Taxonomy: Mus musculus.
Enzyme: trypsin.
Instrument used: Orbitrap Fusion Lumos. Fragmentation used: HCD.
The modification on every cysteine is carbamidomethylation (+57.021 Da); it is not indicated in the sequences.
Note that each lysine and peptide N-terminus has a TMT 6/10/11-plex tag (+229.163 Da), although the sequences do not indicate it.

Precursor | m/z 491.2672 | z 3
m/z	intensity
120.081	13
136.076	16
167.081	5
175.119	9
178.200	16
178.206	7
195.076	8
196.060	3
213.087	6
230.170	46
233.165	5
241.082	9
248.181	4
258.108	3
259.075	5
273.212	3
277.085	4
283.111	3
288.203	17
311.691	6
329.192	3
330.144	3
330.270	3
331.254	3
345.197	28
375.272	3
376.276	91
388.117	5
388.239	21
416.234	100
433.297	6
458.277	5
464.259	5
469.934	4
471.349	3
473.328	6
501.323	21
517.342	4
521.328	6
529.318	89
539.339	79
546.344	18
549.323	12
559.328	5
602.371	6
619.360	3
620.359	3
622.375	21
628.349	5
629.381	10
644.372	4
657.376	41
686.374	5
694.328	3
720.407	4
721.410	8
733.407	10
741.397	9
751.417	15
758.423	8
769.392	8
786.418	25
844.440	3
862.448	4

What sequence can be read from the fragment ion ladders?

Converting the precursor at m/z 491.2672 (3+) to neutral mass gives 1470.780 Da.

Stepping through the y ions from the C-terminus, beginning from water plus a proton (19.018):
y1 376.276: +357.258 = K(+229.16)
y2 539.339: +163.063 = Y
y3 686.374: +147.035 = M(+15.99)
Difference between MH+ and the last y ion: 785.41 = a gap that this step does not resolve

b ions: N-terminus first, starting mass one proton (1.007):
b1 345.197: +344.190 = D with the terminal +229.16
b2 416.234: +71.037 = A
b3 529.318: +113.084 = L/I
b4 657.376: +128.058 = Q
b5 786.418: +129.042 = E
From the final b ion to the full peptide (MH+, water subtracted): 667.36 = a gap that this step does not resolve

Match: DALQEM(+15.99)YK, calculated mass 1470.779 Da. Note that the steps do not separate L from I.

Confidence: 0.99
Fragment annotation: immonium Y (136.076), whole tag (230.170), QE internal (258.108), EM(+15.99)-H2O internal (259.075), EM(+15.99) internal (277.085), b1 (345.197), y1 (376.276), a2 (388.239), b2 (416.234), parent-CH4SO^3 (469.934), a3 (501.323), y2-H2O (521.328), b3 (529.318), y2 (539.339), y3-CH4SO (622.375), a4 (629.381), b4 (657.376), y3 (686.374), y4-CH4SO (751.417), a5 (758.423), b5-NH3 (769.392), b5 (786.418)